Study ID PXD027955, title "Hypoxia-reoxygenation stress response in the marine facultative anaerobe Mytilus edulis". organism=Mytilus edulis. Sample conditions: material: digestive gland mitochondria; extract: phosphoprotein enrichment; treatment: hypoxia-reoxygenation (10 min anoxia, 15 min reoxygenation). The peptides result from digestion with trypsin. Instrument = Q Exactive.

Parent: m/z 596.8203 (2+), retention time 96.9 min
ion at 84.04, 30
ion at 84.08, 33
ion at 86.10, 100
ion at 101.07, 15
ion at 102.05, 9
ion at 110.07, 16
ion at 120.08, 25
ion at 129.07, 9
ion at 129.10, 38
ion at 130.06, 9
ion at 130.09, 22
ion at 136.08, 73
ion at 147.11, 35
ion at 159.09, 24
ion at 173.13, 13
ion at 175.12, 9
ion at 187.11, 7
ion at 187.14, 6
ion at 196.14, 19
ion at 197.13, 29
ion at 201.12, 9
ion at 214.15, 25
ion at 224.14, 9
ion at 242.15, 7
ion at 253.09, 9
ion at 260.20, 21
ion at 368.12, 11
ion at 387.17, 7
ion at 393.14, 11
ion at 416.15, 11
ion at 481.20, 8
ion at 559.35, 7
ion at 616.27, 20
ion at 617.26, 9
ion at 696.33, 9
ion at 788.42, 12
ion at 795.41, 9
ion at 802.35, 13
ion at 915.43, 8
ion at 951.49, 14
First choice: QLYNDWIIK - 0.99
Monoisotopic mass: 1191.6288 Da
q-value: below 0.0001
Organism: Mytilus edulis
Annotation: 86.10 is L/I immonium, 136.08 is Y immonium, 129.10 is y1-H2O, 147.11 is y1, 84.08 is K-NH3 immonium, 84.04 is Q-NH3 immonium, 214.15 is a2, 159.09 is W immonium, 130.09 is y1-NH3, 260.20 is y2, 616.27 is b5-H2O, 101.07 is a1, 951.49 is y7, 802.35 is b6-H2O, 788.42 is y6, 393.14 is YND internal, 416.15 is NDW internal, 617.26 is b5-NH3, 224.14 is b2-H2O, 915.43 is b7-H2O, 559.35 is y4, 242.15 is b2